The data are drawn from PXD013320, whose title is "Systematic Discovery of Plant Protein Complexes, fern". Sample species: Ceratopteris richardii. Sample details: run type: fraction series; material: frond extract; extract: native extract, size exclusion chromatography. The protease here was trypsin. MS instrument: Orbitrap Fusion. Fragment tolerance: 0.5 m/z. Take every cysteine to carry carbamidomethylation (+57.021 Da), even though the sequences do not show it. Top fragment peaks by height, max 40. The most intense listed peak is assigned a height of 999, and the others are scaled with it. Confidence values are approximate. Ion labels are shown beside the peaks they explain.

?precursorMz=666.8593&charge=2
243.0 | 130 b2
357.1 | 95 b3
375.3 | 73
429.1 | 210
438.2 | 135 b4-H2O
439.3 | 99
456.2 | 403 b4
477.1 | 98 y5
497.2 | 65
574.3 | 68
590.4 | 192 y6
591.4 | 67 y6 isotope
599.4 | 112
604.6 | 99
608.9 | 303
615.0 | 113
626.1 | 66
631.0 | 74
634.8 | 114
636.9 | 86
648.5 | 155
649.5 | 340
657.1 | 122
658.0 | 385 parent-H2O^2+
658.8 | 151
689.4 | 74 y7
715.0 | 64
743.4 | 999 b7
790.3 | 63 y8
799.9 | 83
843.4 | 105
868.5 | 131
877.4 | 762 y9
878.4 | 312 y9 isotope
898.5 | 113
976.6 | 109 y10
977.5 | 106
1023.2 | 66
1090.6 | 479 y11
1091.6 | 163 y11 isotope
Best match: NQNVSTVITGATK, probability 99%
Modified residues: none | Molecular formula: C55H97N17O21 | Calculated mass: 1331.7045 Da | Precursor error: -0.3 ppm | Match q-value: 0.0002 | Organism: Ceratopteris richardii